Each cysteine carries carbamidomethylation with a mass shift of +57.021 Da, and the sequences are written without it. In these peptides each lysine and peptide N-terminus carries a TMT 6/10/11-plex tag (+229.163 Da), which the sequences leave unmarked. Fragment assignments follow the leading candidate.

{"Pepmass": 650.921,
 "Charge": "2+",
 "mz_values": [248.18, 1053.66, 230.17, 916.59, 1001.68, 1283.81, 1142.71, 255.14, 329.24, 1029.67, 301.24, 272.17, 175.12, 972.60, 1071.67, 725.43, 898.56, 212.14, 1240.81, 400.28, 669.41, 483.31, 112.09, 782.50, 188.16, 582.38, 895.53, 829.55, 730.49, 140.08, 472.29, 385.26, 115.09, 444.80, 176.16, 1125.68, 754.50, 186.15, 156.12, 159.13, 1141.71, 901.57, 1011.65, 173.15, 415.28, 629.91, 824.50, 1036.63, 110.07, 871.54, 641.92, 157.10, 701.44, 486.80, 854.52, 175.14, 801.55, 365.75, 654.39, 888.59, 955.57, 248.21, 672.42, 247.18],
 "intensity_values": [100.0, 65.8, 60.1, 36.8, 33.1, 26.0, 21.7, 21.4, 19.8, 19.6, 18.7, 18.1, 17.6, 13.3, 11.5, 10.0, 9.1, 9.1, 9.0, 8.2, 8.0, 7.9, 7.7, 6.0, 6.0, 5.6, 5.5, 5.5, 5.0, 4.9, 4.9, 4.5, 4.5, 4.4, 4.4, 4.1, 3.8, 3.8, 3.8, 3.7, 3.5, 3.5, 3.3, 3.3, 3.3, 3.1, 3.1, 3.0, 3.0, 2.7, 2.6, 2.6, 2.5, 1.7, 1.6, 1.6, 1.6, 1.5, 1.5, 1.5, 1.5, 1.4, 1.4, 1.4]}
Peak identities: 230.17 is whole tag; 916.59 is b4; 1001.68 is a5; 255.14 is y2-NH3; 1029.67 is b5; 272.17 is y2; 175.12 is y1; 112.09 is imm. R-NH3; 829.55 is b3; 472.29 is y4; 385.26 is y3; 1011.65 is b5-H2O; 415.28 is y5^2+; 641.92 is precursor-H2O^2+; 801.55 is a3; 888.59 is a4
Putative IDs: {"ELKSIPR": "tentative", "EIKSLPR": "tentative"}
Observed mass: 1299.827 Da

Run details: Material from Homo sapiens was analysed. Proteins were digested with trypsin. The experiment used Q Exactive as its mass spectrometer.